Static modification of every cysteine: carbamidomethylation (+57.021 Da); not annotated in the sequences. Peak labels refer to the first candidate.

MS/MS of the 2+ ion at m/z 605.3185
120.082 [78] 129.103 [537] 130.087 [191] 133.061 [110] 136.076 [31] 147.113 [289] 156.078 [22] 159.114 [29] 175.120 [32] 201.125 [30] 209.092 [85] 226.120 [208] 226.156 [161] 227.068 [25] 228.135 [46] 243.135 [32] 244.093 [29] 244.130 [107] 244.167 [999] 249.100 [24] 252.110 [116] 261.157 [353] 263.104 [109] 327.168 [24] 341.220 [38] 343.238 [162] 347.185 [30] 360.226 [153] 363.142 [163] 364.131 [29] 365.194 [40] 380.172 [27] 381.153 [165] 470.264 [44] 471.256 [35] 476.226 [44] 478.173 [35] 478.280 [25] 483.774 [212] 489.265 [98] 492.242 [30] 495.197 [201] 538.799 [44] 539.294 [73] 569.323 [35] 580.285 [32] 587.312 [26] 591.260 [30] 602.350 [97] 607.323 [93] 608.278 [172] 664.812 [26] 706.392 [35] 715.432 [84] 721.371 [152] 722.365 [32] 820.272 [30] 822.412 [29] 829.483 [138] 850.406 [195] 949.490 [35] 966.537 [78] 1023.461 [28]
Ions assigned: y1-H2O+ 129.103, y1-NH3+ 130.087, y1+ 147.113, b2-NH3+ 227.068, NI internal 228.135, LE internal 243.135, b2+ 244.093, y2-NH3+ 244.130, HN internal 252.110, y2+ 261.157, NIL internal 341.220, y3+ 360.226, b3-H2O+ 363.142, b3-NH3+ 364.131, HNI internal 365.194, b3+ 381.153, NILE internal 470.264, y4-H2O+ 471.256, b4-NH3+ 478.173, HNIL internal 478.280, y8++ 483.774, y4+ 489.265, b4+ 495.197, y9-H2O++ 538.799, y9-NH3++ 539.294, a5+ 580.285, b5-NH3+ 591.260, y5+ 602.350, b5+ 608.278, y6+ 715.432, b6+ 721.371, a7+ 822.412, y7+ 829.483, b7+ 850.406, b8+ 949.490, y8+ 966.537
Peptide call: DQHNILEVNK [confident]
Mods: none
Molecular formula: C51H84N16O18
Calculated mass: 1208.6149 Da
Precursor mass error: +6.2 ppm
Bond coverage: 8 of 9
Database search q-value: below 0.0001
Neutral mass: 1208.622 Da

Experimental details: Sample source (organism): Arabidopsis thaliana. The peptides come from proteins digested with trypsin. Instrument: Q Exactive.